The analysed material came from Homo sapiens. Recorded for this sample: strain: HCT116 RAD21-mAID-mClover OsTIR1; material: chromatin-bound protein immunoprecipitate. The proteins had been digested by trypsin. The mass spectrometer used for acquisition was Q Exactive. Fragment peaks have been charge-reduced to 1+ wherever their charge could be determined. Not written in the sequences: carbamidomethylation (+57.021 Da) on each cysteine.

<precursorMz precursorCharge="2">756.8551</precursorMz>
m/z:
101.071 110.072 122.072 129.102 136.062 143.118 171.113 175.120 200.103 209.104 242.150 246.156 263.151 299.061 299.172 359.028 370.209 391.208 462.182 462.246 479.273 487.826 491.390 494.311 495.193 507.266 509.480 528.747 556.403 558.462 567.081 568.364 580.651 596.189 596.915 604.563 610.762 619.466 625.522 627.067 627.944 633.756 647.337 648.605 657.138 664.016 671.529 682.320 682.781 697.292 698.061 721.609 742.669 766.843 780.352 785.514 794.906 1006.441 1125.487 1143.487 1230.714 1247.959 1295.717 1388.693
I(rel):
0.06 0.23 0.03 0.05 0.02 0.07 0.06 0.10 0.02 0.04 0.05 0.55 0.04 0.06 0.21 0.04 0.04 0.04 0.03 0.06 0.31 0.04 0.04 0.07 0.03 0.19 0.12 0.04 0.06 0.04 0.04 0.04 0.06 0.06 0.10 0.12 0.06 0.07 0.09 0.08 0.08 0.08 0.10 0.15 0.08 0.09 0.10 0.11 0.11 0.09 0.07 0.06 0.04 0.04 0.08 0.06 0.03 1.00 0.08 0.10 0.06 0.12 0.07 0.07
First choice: GIQAHPESSTGSDAR
Certainty: 99%
Precursor error: -0.5 ppm
Bond coverage: 7 of 14
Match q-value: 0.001
Species: Homo sapiens
Cleavage: one end was not made by the enzyme
Order taken from the database: G1-I2, P6-E7, S8-D13
Peak assignments:
m/z 1006.441: y10
m/z 246.156: y2
m/z 479.273: a5
m/z 110.072: Imm-H
m/z 299.172: b3
m/z 507.266: b5
m/z 175.120: y1
m/z 1143.487: y11
m/z 780.352: y8
m/z 1125.487: y11-H2O
m/z 143.118: a2
m/z 101.071: Imm-Q
m/z 171.113: b2
m/z 242.150: internal IQ
m/z 370.209: b4
m/z 209.104: internal AH
m/z 200.103: internal QA